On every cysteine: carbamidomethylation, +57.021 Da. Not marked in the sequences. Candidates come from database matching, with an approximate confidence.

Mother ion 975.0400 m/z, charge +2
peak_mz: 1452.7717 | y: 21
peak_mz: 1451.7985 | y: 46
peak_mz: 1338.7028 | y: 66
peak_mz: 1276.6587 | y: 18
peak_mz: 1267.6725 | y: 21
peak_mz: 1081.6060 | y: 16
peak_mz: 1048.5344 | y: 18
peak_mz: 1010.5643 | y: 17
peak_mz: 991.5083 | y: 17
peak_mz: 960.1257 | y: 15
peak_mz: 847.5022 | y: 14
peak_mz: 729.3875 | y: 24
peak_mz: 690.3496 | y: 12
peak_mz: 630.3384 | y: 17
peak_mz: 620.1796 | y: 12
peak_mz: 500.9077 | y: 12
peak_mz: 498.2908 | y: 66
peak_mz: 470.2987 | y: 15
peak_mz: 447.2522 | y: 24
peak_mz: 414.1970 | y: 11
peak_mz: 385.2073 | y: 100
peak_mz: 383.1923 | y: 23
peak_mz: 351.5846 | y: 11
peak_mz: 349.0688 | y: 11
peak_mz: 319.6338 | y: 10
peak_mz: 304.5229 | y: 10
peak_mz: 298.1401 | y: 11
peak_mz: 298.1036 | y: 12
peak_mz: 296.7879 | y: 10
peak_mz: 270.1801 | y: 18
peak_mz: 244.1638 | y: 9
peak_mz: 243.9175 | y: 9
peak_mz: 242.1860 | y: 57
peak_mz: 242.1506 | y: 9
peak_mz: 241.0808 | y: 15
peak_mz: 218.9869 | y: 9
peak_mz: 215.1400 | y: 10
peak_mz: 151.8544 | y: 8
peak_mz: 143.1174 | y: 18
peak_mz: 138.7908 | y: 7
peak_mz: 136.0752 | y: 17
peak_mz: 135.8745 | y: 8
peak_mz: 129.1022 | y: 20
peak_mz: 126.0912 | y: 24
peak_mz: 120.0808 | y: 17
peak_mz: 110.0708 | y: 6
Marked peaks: y2 at 244.1638, y7 at 847.5022, y8 at 1010.5643, y9 at 1081.6060, y11 at 1267.6725, y12 at 1338.7028, y13 at 1451.7985, b2 at 270.1801, b3 at 385.2073, b4 at 498.2908, y1-H2O at 129.1022, a1 at 143.1174, a2 at 242.1860, a4 at 470.2987, immonium F at 120.0808, immonium K(ac)-NH3 at 126.0912, immonium Y at 136.0752
Sequences that fit:
1. K[Acetyl]VDIIADAAYSIFQKPK, probability 70%
2. [Acetyl]-KVDIIADAAYSIFQKPK, probability 30%
Protein: Hydroxysteroid dehydrogenase-like protein 2 (HSDL2, Q6YN16) | Protein positions: 220-236 | Measured neutral mass: 1948.065 Da

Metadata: In terms of species, the sample is from Homo sapiens. Digestion: trypsin. The spectra were recorded with HCD fragmentation.